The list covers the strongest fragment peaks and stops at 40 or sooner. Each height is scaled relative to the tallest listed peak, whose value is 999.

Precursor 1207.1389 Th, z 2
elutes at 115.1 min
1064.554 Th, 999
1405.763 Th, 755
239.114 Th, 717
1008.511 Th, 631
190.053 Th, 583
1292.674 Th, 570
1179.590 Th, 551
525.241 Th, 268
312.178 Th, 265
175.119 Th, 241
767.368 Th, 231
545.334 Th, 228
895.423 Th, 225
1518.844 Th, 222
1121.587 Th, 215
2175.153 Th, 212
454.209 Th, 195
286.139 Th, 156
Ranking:
1. HTSGAALEQILIDNIYEGLVTR (70%)
2. HTSGAAIEQILIDNIYEGLVTR (30%)
The sequence fits with Ile and with Leu.
Precursor neutral mass: 2412.263 Da
Ion assignments (first sequence): 175.12 = y1 | 239.11 = b2 | 454.21 = b5 | 525.24 = b6 | 545.33 = y5 | 767.37 = b8 | 895.42 = b9 | 1008.51 = b10 | 1064.55 = y9 | 1121.59 = b11 | 1179.59 = y10 | 1292.67 = y11 | 1405.76 = y12 | 1518.84 = y13 | 2175.15 = y20

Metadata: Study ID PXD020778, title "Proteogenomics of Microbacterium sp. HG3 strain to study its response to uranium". Organism: Microbacterium sp. Conditions of this sample: strain: HG3. Digestion protease: trypsin. Source instrument: Q Exactive HF.